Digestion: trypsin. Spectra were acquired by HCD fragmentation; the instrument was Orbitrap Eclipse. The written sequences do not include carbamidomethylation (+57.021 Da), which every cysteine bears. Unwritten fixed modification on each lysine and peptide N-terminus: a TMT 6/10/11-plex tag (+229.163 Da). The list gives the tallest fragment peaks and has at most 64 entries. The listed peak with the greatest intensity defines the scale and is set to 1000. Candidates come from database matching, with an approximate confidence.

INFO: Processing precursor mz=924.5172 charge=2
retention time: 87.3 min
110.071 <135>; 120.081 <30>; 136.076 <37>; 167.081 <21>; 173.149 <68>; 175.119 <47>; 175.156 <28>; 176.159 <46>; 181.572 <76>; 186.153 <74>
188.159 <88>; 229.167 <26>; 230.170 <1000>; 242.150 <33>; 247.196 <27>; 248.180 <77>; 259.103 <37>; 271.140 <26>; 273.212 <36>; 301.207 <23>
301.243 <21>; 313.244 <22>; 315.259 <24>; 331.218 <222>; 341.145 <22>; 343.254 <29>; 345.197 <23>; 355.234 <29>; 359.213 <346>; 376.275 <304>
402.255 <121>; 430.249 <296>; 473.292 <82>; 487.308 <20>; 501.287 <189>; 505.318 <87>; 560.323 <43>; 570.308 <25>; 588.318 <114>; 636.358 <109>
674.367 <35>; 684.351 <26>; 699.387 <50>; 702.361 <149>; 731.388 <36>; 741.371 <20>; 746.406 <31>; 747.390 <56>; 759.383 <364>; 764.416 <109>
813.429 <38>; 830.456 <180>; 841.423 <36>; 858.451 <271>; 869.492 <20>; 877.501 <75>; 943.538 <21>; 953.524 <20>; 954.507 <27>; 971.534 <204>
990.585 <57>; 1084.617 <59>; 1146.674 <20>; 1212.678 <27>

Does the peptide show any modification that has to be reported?
None.

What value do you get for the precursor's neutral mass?
Applying (m/z − 1.00728) × 2 yields 1847.020 Da.

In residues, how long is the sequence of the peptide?
A total of 13 residues.

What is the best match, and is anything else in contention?
EAASNGVLIQMEK (0.99)

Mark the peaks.
376.275	y(1)
505.318	y(2)
636.358	y(3)
764.416	y(4)
877.501	y(5)
990.585	y(6)
1146.674	y(8)
359.213	b(1)
430.249	b(2)
501.287	b(3)
588.318	b(4)
702.361	b(5)
759.383	b(6)
858.451	b(7)
971.534	b(8)
1084.617	b(9)
1212.678	b(10)
487.308	y(2)-H2O
746.406	y(4)-H2O
747.390	y(4)-NH3
570.308	b(4)-H2O
684.351	b(5)-H2O
741.371	b(6)-H2O
841.423	b(7)-NH3
953.524	b(8)-H2O
954.507	b(8)-NH3
331.218	a(1)
402.255	a(2)
473.292	a(3)
560.323	a(4)
674.367	a(5)
731.388	a(6)
830.456	a(7)
943.538	a(8)
242.150	int IQ
259.103	int SNG
271.140	int NGV
355.234	int LIQ
230.170	intact tag

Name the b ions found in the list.
b1, b2, b3, b4, b5, b6, b7, b8, b9 and b10.